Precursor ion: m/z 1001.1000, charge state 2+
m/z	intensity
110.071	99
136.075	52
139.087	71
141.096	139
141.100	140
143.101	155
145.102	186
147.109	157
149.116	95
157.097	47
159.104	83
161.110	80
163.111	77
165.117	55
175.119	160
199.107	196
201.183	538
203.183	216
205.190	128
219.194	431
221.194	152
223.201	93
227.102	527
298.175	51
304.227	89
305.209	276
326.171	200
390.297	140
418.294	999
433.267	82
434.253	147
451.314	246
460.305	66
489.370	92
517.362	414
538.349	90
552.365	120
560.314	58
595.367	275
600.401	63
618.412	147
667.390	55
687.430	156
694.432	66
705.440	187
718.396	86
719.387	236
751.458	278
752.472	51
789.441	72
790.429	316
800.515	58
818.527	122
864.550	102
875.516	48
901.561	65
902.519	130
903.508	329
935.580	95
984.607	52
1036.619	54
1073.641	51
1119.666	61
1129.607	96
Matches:
#1 [iTRAQ8plex]-LVTSIM[Oxidation]TAIGVGSK[iTRAQ8plex] | 99%
Chemical formula: C74[13C]14H157N21[15N]2O26S | Precursor mass error: +2.7 ppm | Matched intensity: 40% | Bond coverage: 13 of 13 | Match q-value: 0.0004 | Source protein: Biotin carboxylase (ACC2, B7GEB5) | Organism: Phaeodactylum tricornutum | Residues whose order the peaks leave open: none
Interpreted peaks:
110.071	99	?
136.075	52	?
139.087	71	?
141.096	139	?
141.100	140	?
143.101	155	?
145.102	186	?
147.109	157	?
149.116	95	?
157.097	47	?
159.104	83	?
161.110	80	?
163.111	77	?
165.117	55	?
175.119	160	?
199.107	196	?
201.183	538	?
203.183	216	?
205.190	128	?
219.194	431	?
221.194	152	?
223.201	93	?
227.102	527	?
298.175	51	?
304.227	89	?
305.209	276	cleaved tag
326.171	200	?
390.297	140	a1+
418.294	999	b1+
433.267	82	?
434.253	147	?
451.314	246	y1+
460.305	66	?
489.370	92	a2+
517.362	414	b2+
538.349	90	y2+
552.365	120	?
560.314	58	?
595.367	275	y3+
600.401	63	b3-H2O+
618.412	147	b3+
667.390	55	?
687.430	156	b4-H2O+
694.432	66	y4+
705.440	187	b4+
718.396	86	?
719.387	236	?
751.458	278	y5+
752.472	51	?
789.441	72	?
790.429	316	?
800.515	58	b5-H2O+
818.527	122	b5+
864.550	102	y6+
875.516	48	?
901.561	65	b6-CH4SO+
902.519	130	?
903.508	329	?
935.580	95	y7+
984.607	52	?
1036.619	54	y8+
1073.641	51	b8-CH4SO+
1119.666	61	y9-CH4SO+
1129.607	96	?

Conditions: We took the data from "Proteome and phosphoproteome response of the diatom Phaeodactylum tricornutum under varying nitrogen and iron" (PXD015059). Organism(s): Phaeodactylum tricornutum. Recorded for this sample: material: cells. The sample was digested using trypsin. Tandem mass spectra were obtained on LTQ Orbitrap Velos.